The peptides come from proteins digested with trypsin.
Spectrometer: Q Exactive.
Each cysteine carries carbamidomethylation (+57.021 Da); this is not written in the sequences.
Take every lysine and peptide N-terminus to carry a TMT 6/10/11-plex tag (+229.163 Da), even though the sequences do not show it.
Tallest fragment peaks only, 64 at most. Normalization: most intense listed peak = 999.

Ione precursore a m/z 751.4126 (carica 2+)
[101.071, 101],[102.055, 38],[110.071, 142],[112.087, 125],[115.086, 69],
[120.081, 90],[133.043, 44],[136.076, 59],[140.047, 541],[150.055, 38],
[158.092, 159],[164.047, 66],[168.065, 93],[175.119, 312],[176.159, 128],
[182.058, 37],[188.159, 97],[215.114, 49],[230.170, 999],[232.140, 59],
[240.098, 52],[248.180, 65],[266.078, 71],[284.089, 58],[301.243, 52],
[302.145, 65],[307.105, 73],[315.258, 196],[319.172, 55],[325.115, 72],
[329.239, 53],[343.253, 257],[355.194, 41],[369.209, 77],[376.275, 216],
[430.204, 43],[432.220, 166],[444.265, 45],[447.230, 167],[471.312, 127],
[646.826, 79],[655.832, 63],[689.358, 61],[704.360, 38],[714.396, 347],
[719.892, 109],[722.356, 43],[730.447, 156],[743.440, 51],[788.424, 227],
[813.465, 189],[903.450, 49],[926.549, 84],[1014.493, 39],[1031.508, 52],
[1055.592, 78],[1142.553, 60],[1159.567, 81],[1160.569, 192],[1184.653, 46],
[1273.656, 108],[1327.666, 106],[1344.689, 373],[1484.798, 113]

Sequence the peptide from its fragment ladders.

The precursor m/z of 751.4126 at charge 2+ translates to a neutral mass of 1500.811 Da.

The y ladder begins at 19.018 (water plus a proton) and is read from the C-terminus:
y1 175.119: +156.101 = R
y2 232.140: +57.021 = G
y3 319.172: +87.032 = S
y4 447.230: +128.058 = Q
y6 689.358: +242.128 = a gap, perhaps E + L/I
y7 788.424: +99.066 = V
y8 903.450: +115.026 = D
y9 1031.508: +128.058 = Q
y10 1159.567: +128.059 = Q
Subtract the last y ion from the whole peptide (MH+): 342.25 = L/I with the terminal +229.16

b series, N-terminal residue first, counted from a proton (1.007):
b1 343.253: +342.246 = L/I with the terminal +229.16
b2 471.312: +128.059 = Q
b4 714.396: +243.084 = a gap, perhaps D + Q, or E + N, or G + W
b5 813.465: +99.069 = V
b6 926.549: +113.084 = L/I
b7 1055.592: +129.043 = E

The match is LQQDVLEQSGR (calculated mass 1500.810 Da). The masses do not tell L from I, so that choice is not read from the ladders.

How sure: 99%
Ion assignments: Imm-Q at 101.071 | Imm-E at 102.055 | Imm-R-NH3 at 112.087 | y1-NH3 at 158.092 | y1 at 175.119 | y2-NH3 at 215.114 | intact tag at 230.170 | y2 at 232.140 | y3-NH3 at 302.145 | a1 at 315.258 | y3 at 319.172 | b1 at 343.253 | y4-NH3 at 430.204 | y4 at 447.230 | b2 at 471.312 | y6 at 689.358 | b4 at 714.396 | y7 at 788.424 | b5 at 813.465 | y8 at 903.450 | b6 at 926.549 | y9 at 1031.508 | b7 at 1055.592 | y10 at 1159.567